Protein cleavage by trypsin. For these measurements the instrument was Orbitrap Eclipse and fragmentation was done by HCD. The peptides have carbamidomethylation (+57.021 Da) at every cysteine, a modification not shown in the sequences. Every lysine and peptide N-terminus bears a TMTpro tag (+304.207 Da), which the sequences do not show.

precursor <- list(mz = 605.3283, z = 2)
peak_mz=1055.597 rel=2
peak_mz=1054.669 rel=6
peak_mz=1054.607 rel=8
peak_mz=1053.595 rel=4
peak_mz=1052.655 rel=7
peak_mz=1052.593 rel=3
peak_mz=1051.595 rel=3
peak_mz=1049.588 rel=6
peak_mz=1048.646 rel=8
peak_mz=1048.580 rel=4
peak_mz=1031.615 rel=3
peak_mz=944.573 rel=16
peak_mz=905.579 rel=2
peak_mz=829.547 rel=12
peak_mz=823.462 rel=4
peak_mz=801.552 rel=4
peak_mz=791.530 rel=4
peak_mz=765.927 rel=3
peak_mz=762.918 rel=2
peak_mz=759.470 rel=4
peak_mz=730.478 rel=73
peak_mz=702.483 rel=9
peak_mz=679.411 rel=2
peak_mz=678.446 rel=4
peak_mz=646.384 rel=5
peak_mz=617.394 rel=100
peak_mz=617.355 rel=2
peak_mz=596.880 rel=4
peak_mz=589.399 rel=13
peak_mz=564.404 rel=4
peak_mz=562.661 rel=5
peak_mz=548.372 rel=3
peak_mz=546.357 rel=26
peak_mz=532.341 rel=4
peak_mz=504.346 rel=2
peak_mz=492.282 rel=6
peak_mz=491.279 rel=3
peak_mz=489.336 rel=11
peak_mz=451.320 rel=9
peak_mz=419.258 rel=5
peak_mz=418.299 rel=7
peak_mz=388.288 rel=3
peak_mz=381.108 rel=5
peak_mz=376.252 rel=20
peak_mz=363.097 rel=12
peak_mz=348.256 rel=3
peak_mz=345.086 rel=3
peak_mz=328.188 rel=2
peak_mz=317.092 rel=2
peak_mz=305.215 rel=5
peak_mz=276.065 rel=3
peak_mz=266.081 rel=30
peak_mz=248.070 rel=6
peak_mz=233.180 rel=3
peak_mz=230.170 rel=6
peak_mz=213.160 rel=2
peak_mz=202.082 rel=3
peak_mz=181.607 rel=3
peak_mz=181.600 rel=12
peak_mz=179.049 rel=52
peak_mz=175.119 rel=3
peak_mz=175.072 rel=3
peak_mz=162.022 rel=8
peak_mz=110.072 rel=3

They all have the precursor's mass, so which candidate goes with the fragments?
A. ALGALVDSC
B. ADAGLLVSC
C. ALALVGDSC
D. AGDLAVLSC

Choice A, ALGALVDSC. Matched b and y ions per candidate: 11 for A, 6 for B, 8 for C and 5 for D.

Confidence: very strong, 99%
Labelled peaks: {"179.049": "y1", "266.081": "y2", "381.108": "y3", "376.252": "b1", "489.336": "b2", "546.357": "b3", "617.394": "b4", "730.478": "b5", "829.547": "b6", "944.573": "b7", "1031.615": "b8", "248.070": "y2-H2O", "363.097": "y3-H2O", "348.256": "a1", "589.399": "a4", "702.483": "a5", "801.552": "a6", "213.160": "internal-LV", "328.188": "internal-LVD", "305.215": "intact tag"}